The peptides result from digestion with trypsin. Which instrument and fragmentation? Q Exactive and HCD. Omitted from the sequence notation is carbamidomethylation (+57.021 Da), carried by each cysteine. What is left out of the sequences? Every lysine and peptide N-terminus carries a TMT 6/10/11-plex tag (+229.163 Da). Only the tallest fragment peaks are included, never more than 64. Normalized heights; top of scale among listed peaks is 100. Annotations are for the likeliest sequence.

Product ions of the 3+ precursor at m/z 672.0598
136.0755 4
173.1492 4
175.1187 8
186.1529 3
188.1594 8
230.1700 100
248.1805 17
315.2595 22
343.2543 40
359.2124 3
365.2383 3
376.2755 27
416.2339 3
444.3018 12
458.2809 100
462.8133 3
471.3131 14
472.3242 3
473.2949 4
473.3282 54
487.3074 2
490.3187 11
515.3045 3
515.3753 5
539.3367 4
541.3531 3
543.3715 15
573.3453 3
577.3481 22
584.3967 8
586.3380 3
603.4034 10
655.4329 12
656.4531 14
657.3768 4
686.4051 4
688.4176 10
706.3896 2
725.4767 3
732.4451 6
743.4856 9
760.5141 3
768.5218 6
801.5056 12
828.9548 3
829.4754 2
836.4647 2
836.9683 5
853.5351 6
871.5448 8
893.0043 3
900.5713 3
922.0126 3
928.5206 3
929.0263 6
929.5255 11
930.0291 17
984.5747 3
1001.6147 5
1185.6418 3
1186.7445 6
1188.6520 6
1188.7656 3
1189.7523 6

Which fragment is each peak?
376.28 y1 | 490.32 y2 | 603.40 y3 | 732.45 y4 | 836.46 y12^2 | 343.25 b1 | 471.31 b2 | 584.40 b3 | 655.43 b4 | 768.52 b5 | 462.81 b6^2 | 577.35 b8^2 | 706.39 b10^2 | 473.29 y2-NH3 | 315.26 a1 | 230.17 whole tag

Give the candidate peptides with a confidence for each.
LQLAIRNDEELNK, probability 99%

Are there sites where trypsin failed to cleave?
No cut occurred after R6, so the count is 1.

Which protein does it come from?
Histone H2A type 1-A (H2AC1, Q96QV6), residues 84 to 96; number of other genes with the same peptide: 11.